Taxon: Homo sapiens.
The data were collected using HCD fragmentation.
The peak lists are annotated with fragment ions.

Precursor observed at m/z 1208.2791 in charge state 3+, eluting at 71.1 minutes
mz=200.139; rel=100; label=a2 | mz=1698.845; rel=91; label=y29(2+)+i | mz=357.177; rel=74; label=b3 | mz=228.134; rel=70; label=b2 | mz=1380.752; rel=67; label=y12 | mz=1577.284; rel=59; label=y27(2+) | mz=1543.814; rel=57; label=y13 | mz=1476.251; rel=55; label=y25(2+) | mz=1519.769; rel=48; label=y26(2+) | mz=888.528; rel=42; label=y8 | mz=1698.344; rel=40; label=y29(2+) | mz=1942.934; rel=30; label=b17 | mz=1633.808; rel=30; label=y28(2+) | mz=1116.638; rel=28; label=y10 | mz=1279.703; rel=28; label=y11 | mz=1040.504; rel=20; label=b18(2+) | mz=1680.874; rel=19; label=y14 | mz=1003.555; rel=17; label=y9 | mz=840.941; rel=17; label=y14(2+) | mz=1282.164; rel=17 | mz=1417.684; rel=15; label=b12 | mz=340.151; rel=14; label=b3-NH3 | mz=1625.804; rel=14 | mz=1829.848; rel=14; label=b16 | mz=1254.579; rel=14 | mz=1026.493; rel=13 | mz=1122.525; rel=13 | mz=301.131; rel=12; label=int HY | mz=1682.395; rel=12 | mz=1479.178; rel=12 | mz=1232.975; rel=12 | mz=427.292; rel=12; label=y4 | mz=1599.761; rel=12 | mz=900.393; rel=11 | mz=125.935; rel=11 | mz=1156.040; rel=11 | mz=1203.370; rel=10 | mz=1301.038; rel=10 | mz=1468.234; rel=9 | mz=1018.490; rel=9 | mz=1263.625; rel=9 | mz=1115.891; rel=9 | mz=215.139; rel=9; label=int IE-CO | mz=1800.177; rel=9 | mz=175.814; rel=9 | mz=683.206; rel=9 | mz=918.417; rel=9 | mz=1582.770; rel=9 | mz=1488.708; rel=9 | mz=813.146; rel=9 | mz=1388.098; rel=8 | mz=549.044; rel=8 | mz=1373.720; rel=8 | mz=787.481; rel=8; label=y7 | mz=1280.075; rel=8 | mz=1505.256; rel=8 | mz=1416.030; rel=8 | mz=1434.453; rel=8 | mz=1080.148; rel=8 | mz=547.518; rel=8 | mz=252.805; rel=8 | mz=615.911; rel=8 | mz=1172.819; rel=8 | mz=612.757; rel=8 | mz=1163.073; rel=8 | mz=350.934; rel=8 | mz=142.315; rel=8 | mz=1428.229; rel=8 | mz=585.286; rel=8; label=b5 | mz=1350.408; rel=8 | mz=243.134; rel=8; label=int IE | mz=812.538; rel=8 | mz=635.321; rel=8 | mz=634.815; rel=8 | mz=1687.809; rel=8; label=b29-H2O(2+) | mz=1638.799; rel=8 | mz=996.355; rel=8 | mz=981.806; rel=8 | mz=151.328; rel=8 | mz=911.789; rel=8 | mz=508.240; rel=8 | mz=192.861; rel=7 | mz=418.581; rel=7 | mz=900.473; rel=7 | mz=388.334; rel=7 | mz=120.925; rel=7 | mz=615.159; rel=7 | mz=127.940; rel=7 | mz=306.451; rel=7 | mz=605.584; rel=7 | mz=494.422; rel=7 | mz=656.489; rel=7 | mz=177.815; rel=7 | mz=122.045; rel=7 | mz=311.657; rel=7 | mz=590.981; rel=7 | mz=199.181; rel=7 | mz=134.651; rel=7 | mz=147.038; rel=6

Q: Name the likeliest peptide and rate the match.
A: NIEIDSPYEISRAPDELHYTYLDTFGRPVIV
Posterior probability: 99%
Lower-ranked matches: none

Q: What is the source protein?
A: Dolichyl-diphosphooligosaccharide--protein glycosyltransferase subunit 1 (RPN1, P04843), residues 380 to 410.

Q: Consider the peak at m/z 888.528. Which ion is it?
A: The ion y8 accounts for m/z 888.528: the last 8 residues (TFGRPVIV), charge 1+.

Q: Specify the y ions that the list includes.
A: y4, y7, y8, y9, y10, y11, y12, y13, y14, y25, y26, y27, y28 and y29.

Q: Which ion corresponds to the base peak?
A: Assignment for m/z 200.139: a2, i.e. the first 2 residues (NI), charge 1+, minus CO.